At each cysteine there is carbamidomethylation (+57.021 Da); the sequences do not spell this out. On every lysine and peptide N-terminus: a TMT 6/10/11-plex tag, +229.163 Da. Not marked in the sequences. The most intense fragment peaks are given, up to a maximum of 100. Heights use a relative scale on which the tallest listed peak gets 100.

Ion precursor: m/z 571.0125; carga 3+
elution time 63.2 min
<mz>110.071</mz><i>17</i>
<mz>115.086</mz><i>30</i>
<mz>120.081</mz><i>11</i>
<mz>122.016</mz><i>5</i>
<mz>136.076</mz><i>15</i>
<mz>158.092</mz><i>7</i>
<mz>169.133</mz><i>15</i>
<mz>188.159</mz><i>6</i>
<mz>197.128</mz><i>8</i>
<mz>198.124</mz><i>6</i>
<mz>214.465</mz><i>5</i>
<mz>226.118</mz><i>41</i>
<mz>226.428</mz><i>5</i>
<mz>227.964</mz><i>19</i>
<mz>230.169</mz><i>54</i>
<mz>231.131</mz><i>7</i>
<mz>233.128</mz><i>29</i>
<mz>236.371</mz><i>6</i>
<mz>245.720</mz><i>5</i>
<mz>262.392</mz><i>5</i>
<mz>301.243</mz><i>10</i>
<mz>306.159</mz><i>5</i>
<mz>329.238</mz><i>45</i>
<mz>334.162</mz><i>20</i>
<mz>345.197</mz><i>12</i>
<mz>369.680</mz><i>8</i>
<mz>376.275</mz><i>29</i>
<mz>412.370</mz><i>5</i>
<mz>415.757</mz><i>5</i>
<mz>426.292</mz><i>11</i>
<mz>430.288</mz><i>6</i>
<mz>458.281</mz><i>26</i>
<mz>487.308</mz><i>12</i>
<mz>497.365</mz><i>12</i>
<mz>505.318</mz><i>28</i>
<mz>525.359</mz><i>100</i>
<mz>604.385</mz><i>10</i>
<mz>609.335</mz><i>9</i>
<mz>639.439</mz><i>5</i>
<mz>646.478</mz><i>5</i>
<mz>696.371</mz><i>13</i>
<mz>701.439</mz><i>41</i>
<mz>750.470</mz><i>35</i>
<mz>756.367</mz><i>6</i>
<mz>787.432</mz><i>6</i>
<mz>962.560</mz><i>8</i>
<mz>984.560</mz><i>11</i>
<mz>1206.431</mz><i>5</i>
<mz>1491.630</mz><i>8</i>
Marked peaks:
376.275 y1 +K
505.318 y2 +E
604.385 y3 +V
701.439 y4 +P
329.238 b1 +V
426.292 b2 +P
525.359 b3 +V
750.470 b5 +PQ
487.308 y2-H2O
301.243 a1
497.365 a3
169.133 internal-PV-CO
197.128 internal-PV
198.124 internal-PQ-CO
226.118 internal-PQ
136.076 imm(Y)
230.169 intact tag
Rank 1: VPVPQPYPVEK, probability 99%
Modifications: only the fixed ones; Monoisotopic mass: 1710.0122 Da; Precursor mass error: +2.0 ppm; Share of listed intensity explained: 59%; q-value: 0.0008; Source protein: RH04334p (Vajk2, Q8SZM2); Neutral mass: 1710.016 Da

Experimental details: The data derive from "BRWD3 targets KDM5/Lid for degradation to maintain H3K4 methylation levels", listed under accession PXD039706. Taxonomy: Drosophila melanogaster. Recorded for this sample: material: embryos; time: 18-24 h after egg laying; extract: anti-HA immunoprecipitation; mixed conditions: BRWD3-HA IP and Oregon-R control IP, 3 replicates each. Digest: trypsin. Which instrument and fragmentation? Orbitrap Fusion and HCD.